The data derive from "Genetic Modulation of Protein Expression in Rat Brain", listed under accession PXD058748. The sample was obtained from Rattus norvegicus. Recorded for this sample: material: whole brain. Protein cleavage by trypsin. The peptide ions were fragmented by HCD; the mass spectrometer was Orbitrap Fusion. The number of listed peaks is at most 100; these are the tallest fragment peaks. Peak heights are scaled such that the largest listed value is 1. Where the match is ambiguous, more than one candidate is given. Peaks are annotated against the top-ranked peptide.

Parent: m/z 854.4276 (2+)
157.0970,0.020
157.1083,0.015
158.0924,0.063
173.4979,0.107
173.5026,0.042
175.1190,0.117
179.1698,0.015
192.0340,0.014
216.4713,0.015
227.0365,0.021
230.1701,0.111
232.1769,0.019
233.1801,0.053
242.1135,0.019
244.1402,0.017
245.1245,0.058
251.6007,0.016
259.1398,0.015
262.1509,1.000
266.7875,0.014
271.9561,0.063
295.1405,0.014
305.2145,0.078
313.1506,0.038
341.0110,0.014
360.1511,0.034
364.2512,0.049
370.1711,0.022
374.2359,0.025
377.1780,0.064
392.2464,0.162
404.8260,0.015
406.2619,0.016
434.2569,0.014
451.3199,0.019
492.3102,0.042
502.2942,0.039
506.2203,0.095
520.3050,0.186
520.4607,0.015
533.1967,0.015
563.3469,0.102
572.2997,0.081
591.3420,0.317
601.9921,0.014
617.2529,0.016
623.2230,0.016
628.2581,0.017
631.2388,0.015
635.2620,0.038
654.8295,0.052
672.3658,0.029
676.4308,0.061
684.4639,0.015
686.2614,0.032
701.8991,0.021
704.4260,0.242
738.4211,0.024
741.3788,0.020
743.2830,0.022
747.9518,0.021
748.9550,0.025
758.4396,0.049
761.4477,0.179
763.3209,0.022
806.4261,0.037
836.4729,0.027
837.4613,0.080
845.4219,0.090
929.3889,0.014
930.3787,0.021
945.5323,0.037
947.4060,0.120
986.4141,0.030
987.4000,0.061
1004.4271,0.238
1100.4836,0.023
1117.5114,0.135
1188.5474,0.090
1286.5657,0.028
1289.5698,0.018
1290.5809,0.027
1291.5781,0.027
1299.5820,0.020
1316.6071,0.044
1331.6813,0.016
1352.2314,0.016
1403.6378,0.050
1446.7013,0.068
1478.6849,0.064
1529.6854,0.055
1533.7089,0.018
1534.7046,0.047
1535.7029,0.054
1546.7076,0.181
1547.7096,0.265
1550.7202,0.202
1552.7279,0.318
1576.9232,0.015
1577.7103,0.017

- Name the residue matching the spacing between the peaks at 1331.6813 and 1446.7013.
  It works out to 115.0200, which fits aspartate (D) (residue mass 115.0269).

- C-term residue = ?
  R (arginine).

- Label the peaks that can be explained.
  y1 = 175.12 | y2 = 262.15 | y3 = 377.18 | y4 = 506.22 | y5 = 635.26 | y6 = 763.32 | y8 = 947.41 | y9 = 1004.43 | y10 = 1117.51 | y11 = 1188.55 | y12 = 1316.61 | b1 = 392.25 | b2 = 520.31 | b3 = 591.34 | b4 = 704.43 | b5 = 761.45 | b7 = 945.53 | b10 = 1331.68 | b11 = 1446.70 | y1-H2O = 157.11 | y1-NH3 = 158.09 | y2-H2O = 244.14 | y2-NH3 = 245.12 | y3-NH3 = 360.15 | y5-H2O = 617.25 | y8-H2O = 929.39 | y8-NH3 = 930.38 | y9-H2O = 986.41 | y9-NH3 = 987.40 | y10-NH3 = 1100.48 | y12-NH3 = 1299.58 | b2-H2O = 502.29 | a1 = 364.25 | a2 = 492.31 | a3 = 563.35 | a4 = 676.43 | precursor-H2O++ = 845.42 | int. GPS = 242.11 | int. PSQ-H2O = 295.14 | int. PSQ = 313.15 | int. GPSQ = 370.17 | int. PSQEED = 686.26 | intact tag = 305.21

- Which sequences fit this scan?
  - (+304.21)-SQALGPSQEEDSR: 99%

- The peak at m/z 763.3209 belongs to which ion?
  The peak at m/z 763.3209 belongs to y6, i.e. the last 6 residues (QEEDSR), charge 1+.

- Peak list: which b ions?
  b1, b2, b3, b4, b5, b7, b10 and b11.